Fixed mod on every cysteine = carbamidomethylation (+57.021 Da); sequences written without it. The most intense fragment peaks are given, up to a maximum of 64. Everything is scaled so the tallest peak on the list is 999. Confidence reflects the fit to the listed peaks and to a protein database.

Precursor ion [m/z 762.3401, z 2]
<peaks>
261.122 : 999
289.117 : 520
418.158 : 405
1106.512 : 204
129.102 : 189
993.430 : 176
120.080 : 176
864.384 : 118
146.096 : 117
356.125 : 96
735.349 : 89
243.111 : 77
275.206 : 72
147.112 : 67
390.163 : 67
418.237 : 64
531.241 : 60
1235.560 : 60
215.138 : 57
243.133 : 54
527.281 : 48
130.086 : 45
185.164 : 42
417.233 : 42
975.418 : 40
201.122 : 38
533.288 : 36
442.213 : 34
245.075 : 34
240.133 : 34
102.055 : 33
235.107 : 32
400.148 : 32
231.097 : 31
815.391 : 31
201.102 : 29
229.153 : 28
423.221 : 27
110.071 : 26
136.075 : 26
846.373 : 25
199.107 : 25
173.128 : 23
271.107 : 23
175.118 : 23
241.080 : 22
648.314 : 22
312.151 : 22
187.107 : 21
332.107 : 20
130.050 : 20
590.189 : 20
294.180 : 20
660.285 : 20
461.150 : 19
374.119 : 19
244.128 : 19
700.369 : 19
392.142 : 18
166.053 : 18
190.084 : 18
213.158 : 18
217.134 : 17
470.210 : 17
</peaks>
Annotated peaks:
ion	m/z
y1	147.11
y2	275.21
y4	533.29
y5	648.31
y6	735.35
y7	864.38
y8	993.43
y9	1106.51
y10	1235.56
b2	289.12
b3	418.16
b4	531.24
b5	660.29
y1-H2O	129.10
y1-NH3	130.09
y7-H2O	846.37
y8-H2O	975.42
b2-H2O	271.11
b3-H2O	400.15
a2	261.12
a3	390.16
int(EL-CO)	215.14
int(EL)	243.13
int(DE)	245.08
int(ESD)	332.11
int(DEE)	374.12
int(EESD)	461.15
imm(E)	102.06
imm(F)	120.08
Best candidate: [Delta:H(2)C(2)]-DFELEESDEEKK, probability 85%; alternatively other, probability 15%
Modified residues: an acetaldehyde adduct on the N-terminus
Cleavages seen: 9 of 11
Order not fixed by the main ion series: D1-F2

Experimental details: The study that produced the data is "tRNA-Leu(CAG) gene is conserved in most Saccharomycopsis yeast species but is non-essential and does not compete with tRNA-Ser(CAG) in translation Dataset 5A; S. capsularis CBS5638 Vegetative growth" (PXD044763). Taxon: Saccharomycopsis capsularis. Experimental condition: strain: CBS5638; material: cells; time: 3 days (vegetative growth); medium: YPD agar. Peptides were produced with trypsin as the protease. Data acquired on Q Exactive. Fragments with a clear isotope pattern were recalculated as singly charged ions.